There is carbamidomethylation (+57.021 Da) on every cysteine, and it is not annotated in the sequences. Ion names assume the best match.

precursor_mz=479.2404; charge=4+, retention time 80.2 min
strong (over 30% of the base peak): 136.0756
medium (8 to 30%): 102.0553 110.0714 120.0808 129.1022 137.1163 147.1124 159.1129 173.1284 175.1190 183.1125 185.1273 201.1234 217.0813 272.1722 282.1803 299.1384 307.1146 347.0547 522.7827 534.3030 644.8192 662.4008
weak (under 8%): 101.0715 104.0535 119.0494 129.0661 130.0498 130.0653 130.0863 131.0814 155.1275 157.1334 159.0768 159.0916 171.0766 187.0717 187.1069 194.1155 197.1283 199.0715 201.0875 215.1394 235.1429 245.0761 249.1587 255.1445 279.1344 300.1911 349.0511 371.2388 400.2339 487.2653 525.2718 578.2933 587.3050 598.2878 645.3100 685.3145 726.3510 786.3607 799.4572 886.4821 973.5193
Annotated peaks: 175.1190: y1 +R | 272.1722: y2 +P | 371.2388: y3 +V | 534.3030: y4 +Y | 662.4008: y5 +K | 799.4572: y6 +H | 400.2339: y6²⁺ | 886.4821: y7 +S | 973.5193: y8 +S | 487.2653: y8²⁺ | 522.7827: y9²⁺ +A | 587.3050: y10²⁺ +E | 644.8192: y11²⁺ +N[Deamidated] | 726.3510: y12²⁺ +Y | 201.1234: b2 +IS | 300.1911: b3 +V | 255.1445: y2-NH3 | 578.2933: y10-H2O²⁺ | 183.1125: b2-H2O | 282.1803: b3-H2O | 173.1284: a2 | 131.0814: internal AS-CO | 159.0768: internal AS | 159.1129: internal SV-CO | 187.1069: internal SV | 197.1283: internal VP | 201.0875: internal EA | 217.0813: internal N[Deamidated]E-CO | 245.0761: internal N[Deamidated]E | 102.0553: immonium E | 110.0714: immonium H | 136.0756: immonium Y
Best candidate: ISVYYN[Deamidated]EASSHKYVPR (prob. 99%)
Formula: C87H128N22O27; Precursor mass error: +0.3 ppm; Species: Homo sapiens; Observed mass: 1912.932 Da; Stretches of unproven order: I1-S2

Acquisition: The sample derives from Homo sapiens. Conditions of this sample: material: breast tumour tissue (FFPE) spiked with super-SILAC mix. Digested with trypsin. Which fragmentation method? HCD.